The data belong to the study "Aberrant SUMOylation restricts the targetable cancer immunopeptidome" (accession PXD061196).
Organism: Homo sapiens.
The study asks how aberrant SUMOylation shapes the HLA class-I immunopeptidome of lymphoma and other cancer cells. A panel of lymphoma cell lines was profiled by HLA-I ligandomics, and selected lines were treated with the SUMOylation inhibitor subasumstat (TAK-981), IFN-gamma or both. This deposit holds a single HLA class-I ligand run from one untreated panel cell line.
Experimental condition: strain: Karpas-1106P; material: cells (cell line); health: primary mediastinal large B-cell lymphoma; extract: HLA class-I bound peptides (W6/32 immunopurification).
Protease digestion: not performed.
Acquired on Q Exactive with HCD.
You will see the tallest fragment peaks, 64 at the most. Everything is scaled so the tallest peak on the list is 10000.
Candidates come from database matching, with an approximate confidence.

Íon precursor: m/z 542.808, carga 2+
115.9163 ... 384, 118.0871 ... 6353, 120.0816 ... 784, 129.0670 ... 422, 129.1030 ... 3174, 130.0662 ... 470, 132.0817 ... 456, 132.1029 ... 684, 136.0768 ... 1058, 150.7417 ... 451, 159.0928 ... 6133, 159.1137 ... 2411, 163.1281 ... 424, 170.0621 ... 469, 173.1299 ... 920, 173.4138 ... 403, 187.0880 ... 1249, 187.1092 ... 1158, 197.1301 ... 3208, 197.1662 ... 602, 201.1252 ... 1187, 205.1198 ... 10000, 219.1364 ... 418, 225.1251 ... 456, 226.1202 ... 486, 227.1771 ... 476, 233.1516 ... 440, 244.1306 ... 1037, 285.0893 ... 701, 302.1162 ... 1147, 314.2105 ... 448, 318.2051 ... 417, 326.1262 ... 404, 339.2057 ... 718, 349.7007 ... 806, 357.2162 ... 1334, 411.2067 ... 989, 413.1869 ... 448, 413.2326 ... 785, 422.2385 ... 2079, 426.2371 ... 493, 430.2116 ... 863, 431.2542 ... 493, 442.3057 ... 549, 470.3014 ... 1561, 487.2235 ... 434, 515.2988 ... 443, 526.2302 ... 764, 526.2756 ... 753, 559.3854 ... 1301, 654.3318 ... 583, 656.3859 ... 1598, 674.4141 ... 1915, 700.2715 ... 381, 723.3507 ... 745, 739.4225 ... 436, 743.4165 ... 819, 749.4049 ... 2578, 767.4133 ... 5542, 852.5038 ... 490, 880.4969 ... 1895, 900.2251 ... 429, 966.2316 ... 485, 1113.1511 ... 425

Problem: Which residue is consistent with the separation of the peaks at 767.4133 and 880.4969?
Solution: Observed difference: 113.0836. Matching residue: leucine or isoleucine (L/I). Residue mass: 113.0841.

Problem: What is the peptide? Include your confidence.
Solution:
1. [Gln->pyro-Glu]-QIWDKILSV: secure, 99%

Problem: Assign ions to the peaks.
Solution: 118.09 [y1], 159.09 [imm(W)], 173.13 [internal-LS-CO], 187.11 [y2-H2O], 197.13 [a2], 201.13 [internal-LS], 205.12 [y2], 225.13 [b2], 227.18 [internal-IL], 244.13 [internal-DK], 302.12 [internal-WD], 314.21 [internal-ILS], 318.21 [y3], 357.22 [internal-DKI], 411.21 [b3], 422.24 [y7-NH3++], 430.21 [internal-WDK], 442.31 [internal-KILS], 470.30 [internal-DKIL], 526.23 [b4], 559.39 [y5], 654.33 [b5], 674.41 [y6], 739.42 [a6], 749.40 [b6-H2O], 767.41 [b6], 852.50 [a7], 880.50 [b7]

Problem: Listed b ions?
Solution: b2, b3, b4, b5, b6 and b7.

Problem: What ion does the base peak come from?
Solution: m/z 205.1198 is labelled y2, which refers to the last 2 residues (SV), charge 1+.

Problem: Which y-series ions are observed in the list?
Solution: y1, y2, y3, y5 and y6.

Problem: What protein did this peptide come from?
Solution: Dehydrogenase/reductase SDR family member 2, mitochondrial (DHRS2, Q13268), residues 136 to 144.